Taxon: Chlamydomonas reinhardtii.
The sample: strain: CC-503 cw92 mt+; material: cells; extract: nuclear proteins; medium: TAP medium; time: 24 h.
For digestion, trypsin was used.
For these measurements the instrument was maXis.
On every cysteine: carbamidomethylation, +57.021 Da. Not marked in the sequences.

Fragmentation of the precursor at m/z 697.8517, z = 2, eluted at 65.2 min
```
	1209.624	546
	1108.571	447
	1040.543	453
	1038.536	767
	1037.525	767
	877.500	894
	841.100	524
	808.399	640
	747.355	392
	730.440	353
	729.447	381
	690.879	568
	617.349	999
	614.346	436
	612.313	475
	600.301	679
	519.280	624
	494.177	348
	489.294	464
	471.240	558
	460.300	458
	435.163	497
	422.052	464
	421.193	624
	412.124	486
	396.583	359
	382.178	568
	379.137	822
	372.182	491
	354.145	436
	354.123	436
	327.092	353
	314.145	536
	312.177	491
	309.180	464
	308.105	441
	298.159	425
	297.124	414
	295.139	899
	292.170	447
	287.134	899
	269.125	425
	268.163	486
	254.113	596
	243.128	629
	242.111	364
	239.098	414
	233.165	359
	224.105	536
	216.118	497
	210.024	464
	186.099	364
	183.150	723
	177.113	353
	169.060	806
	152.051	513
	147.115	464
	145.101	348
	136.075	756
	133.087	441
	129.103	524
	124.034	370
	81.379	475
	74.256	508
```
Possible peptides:
#1 ANTACFLEEVIK (99%)
Modified residues: only the fixed ones | Formula: C61H99N15O20S | Monoisotopic mass: 1393.6912 Da | Error: -1.7 ppm | Bond coverage: 7 of 11 | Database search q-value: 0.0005 | Organism: Chlamydomonas reinhardtii | Precursor neutral mass: 1393.689 Da
Peaks accounted for:
147.115 y1
617.349 y5
730.440 y6
877.500 y7
1037.525 y8
519.280 y8++
1108.571 y9
1209.624 y10
287.134 b3
129.103 y1-H2O
169.060 b2-NH3
269.125 b3-H2O
421.193 int(CFL)
1038.536 y8 isotope